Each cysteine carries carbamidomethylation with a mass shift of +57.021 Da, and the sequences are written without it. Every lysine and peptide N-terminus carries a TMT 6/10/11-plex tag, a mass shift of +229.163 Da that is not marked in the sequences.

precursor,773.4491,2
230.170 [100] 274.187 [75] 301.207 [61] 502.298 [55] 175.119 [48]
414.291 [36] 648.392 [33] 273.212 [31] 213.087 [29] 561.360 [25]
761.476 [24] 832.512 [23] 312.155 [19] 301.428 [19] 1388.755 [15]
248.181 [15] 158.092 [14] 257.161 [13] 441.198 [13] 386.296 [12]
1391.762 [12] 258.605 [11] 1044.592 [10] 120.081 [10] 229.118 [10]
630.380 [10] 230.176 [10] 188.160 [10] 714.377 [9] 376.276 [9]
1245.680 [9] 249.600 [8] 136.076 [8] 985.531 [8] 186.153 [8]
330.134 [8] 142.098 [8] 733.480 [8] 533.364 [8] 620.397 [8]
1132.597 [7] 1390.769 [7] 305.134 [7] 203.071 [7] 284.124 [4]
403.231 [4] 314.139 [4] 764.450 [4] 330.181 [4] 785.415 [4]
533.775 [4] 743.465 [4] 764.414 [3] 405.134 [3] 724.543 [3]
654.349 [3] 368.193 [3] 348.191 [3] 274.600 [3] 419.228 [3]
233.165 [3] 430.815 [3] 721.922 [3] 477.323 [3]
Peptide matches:
#1 ALFSLAPDVEVR (prob. 0.99)
PTMs: only the fixed ones | Elemental formula: C68[13C]4H117N16[15N]O20 | Precursor error: +4.6 ppm | Share of listed intensity explained: 78% | Bond coverage: 10 of 11 | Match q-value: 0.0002 | Organism: Mus musculus | Neutral mass: 1544.884 Da | Order not shown by the fragments: P7-D8
Peak annotations: 120.081 -> immonium F; 158.092 -> y1-17; 175.119 -> y1; 213.087 -> PD internal; 229.118 -> VE internal; 230.170 -> cleaved tag; 257.161 -> y2-17; 273.212 -> a1; 274.187 -> y2; 284.124 -> APD internal; 301.207 -> b1; 312.155 -> PDV internal; 330.181 -> LFS-18 internal; 348.191 -> LFS internal; 386.296 -> a2; 403.231 -> y3; 414.291 -> b2; 419.228 -> FSLA internal; 441.198 -> PDVE internal; 502.298 -> y4; 533.364 -> a3; 561.360 -> b3; 620.397 -> a4; 630.380 -> b4-18; 648.392 -> b4; 714.377 -> y6; 733.480 -> a5; 743.465 -> b5-18; 761.476 -> b5; 785.415 -> y7; 832.512 -> b6; 985.531 -> y9; 1044.592 -> b8; 1132.597 -> y10; 1245.680 -> y11

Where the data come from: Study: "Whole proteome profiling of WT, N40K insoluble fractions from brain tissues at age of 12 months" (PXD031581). The material is from Mus musculus. Recorded for this sample: run type: fraction series; material: hippocampus; time: 12 months of age; extract: RIPA-insoluble fraction (8 M urea, 2% SDS); tmt mix: wild type and N40K transgenic; fraction: 25. The proteins were cleaved with trypsin. The spectra come from Q Exactive HF, and fragmentation was by HCD.